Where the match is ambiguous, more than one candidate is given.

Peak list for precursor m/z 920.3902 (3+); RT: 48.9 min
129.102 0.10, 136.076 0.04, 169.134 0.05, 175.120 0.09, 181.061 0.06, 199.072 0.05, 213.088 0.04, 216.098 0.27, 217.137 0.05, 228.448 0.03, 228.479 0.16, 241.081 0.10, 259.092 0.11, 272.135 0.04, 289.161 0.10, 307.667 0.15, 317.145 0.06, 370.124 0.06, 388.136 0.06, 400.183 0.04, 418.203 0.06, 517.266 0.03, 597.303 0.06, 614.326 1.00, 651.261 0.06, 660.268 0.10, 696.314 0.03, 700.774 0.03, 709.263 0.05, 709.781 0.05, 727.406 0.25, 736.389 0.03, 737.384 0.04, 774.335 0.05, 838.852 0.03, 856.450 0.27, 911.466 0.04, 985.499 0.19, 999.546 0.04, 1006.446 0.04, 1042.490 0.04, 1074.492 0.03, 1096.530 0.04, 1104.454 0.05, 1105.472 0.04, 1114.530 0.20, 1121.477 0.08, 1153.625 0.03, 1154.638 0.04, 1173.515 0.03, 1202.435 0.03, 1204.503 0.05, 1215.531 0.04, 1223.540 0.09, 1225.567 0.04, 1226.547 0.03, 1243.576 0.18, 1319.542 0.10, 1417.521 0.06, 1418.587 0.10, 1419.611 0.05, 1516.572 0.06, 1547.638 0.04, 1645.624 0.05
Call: SQTTTERDSDT[Phospho]DVEEEELPVENR, 95%
Monoisotopic mass: 2758.1454 Da
Mass error: +1.2 ppm
Share of listed intensity explained: 79%
Bonds covered: 15 of 22
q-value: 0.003
Measured neutral mass: 2758.149 Da
Peak assignments: 614.326 [y5] | 856.450 [y7] | 216.098 [b2] | 727.406 [y6] | 1114.530 [y9] | 985.499 [y8] | 1243.576 [y10] | 307.667 [y5²⁺] | 259.092 [int(EE)] | 289.161 [y2] | 1319.542 [b12-H3PO4] | 1418.587 [b13-H3PO4] | 660.268 [b12-H3PO4²⁺] | 241.081 [int(EE-H2O)] | 1223.540 [y21-H3PO4²⁺] | 175.120 [y1] | 1121.477 [b10] | 1516.572 [b13] | 597.303 [y5-NH3] | 388.136 [int(EEE)] | 1417.521 [b12] | 418.203 [y3] | 370.124 [int(EEE-H2O)] | 317.145 [b3] | 199.072 [b2-NH3] | 1104.454 [b10-NH3] | 709.263 [b12²⁺] | 774.335 [b14-H3PO4²⁺] | 1204.503 [b11-H3PO4] | 1645.624 [b14] | 400.183 [b4-H2O] | 1096.530 [y9-H2O] | 1547.638 [b14-H3PO4] | 1006.446 [b9] | 272.135 [y2-NH3] | 1225.567 [y10-H2O] | 1226.547 [y10-NH3] | 838.852 [b15-H3PO4²⁺] | 517.266 [y4]

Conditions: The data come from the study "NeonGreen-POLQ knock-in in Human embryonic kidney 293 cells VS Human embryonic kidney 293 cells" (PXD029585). The sample originates from Homo sapiens. Nuclear extracts (5 mg) immunoprecipitated with mNeonGreen-Trap magnetic agarose beads, on-bead trypsin/LysC digestion, C18 StageTip desalting; label-free nanoLC-MS/MS on Orbitrap Exploris 480. Sample conditions: strain: HEK-293T; material: nuclear extract; extract: mNeonGreen-Trap immunoprecipitation. The protease here was trypsin. The spectra come from Orbitrap Exploris 480, and fragmentation was by HCD.